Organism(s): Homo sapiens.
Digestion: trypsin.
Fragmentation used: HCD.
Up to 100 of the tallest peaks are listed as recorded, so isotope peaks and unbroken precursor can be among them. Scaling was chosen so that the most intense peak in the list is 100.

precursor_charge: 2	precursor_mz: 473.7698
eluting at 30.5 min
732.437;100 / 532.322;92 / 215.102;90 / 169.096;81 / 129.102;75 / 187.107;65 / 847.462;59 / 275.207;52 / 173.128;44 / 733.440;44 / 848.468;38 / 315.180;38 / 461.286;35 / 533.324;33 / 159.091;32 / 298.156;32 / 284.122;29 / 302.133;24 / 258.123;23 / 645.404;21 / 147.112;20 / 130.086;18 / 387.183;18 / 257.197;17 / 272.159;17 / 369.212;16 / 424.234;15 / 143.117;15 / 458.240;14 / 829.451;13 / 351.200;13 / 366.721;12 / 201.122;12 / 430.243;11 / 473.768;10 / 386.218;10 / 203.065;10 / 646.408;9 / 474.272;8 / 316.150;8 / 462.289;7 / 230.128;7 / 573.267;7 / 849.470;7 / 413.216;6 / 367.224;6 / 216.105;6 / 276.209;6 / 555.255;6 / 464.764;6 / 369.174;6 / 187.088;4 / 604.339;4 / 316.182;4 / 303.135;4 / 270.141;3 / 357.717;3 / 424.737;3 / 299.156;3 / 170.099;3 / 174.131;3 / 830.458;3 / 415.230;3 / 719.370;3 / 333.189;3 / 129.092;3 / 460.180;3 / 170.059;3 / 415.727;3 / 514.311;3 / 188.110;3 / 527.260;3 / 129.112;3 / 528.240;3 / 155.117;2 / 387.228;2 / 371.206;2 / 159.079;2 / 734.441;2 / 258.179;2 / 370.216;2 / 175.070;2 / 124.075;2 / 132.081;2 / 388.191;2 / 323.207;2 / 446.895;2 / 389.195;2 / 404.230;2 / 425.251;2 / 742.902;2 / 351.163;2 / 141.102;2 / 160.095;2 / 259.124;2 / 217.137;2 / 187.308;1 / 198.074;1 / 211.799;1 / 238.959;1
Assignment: VDSIAWKK (prob. 0.99)
Modified residues: none; Theoretical neutral mass: 945.5284 Da; Precursor error: -3.5 ppm; Matched intensity: 82%; Bonds covered: 7 of 7; From protein: Natural killer cell receptor 2B4 (CD244, Q9BZW8); Location: 48-55; Protein's organism: Homo sapiens; Precursor neutral mass: 945.525 Da; Stretches of unproven order: none
Assigned peaks: 129.102 [y1-H2O], 130.086 [y1-NH3], 147.112 [y1], 159.091 [imm W], 160.095 [imm W iso1], 173.128 [internal SI-CO], 174.131 [internal SI-CO iso1], 175.070 [internal DS-CO], 187.107 [a2], 188.110 [a2 iso1], 201.122 [internal SI], 203.065 [internal DS], 215.102 [b2], 216.105 [b2 iso1], 230.128 [internal AW-CO], 257.197 [y2-H2O], 258.123 [internal AW], 258.179 [y2-NH3], 259.124 [internal AW iso1], 272.159 [internal SIA], 275.207 [y2], 276.209 [y2 iso1], 284.122 [b3-H2O], 302.133 [b3], 303.135 [b3 iso1], 315.180 [internal WK], 316.150 [internal DSI], 316.182 [internal WK iso1], 323.207 [y5^2], 357.717 [y6-H2O^2], 366.721 [y6^2], 367.224 [y6^2 iso1], 371.206 [internal IAW], 386.218 [internal AWK], 387.183 [internal DSIA], 415.230 [y7-H2O^2], 424.234 [y7^2], 424.737 [y7^2 iso1], 458.240 [internal SIAW], 461.286 [y3], 462.289 [y3 iso1], 464.764 [precursor-H2O^2], 473.768 [precursor^2], 474.272 [precursor^2 iso1], 514.311 [y4-H2O], 532.322 [y4], 533.324 [y4 iso1], 645.404 [y5], 646.408 [y5 iso1], 732.437 [y6], 733.440 [y6 iso1], 734.441 [y6 iso2], 829.451 [y7-H2O], 830.458 [y7-H2O iso1], 847.462 [y7], 848.468 [y7 iso1], 849.470 [y7 iso2]